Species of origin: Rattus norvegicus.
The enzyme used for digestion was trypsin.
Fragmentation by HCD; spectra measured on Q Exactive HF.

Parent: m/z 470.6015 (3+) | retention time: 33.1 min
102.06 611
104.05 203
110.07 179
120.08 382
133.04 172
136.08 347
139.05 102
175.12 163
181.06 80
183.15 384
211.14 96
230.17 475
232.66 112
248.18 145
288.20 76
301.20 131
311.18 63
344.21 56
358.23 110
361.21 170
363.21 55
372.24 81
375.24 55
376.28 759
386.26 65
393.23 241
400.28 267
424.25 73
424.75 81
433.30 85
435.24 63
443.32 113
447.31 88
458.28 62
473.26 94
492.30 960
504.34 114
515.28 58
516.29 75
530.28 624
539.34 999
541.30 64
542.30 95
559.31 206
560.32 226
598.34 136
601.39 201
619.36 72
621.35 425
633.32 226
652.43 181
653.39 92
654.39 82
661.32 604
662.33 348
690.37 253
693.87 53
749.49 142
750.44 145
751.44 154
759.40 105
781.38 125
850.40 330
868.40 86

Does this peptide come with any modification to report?
Yes, a TMT 6/10/11-plex tag on the N-terminus and a TMT 6/10/11-plex tag on K8.

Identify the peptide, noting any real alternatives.
(tmt)-NEGMPIYK(tmt)
Conf.: 99%

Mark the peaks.
102.06 = immonium E; 104.05 = immonium M; 136.08 = immonium Y; 230.17 = intact tag; 344.21 = b1; 376.28 = y1; 473.26 = b2; 530.28 = b3; 539.34 = y2; 633.32 = a4; 652.43 = y3; 661.32 = b4; 749.49 = y4

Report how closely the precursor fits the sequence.
The theoretical value, m/z 470.6003, yields a relative error of +2.6 ppm.

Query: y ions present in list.
y1, y2, y3 and y4.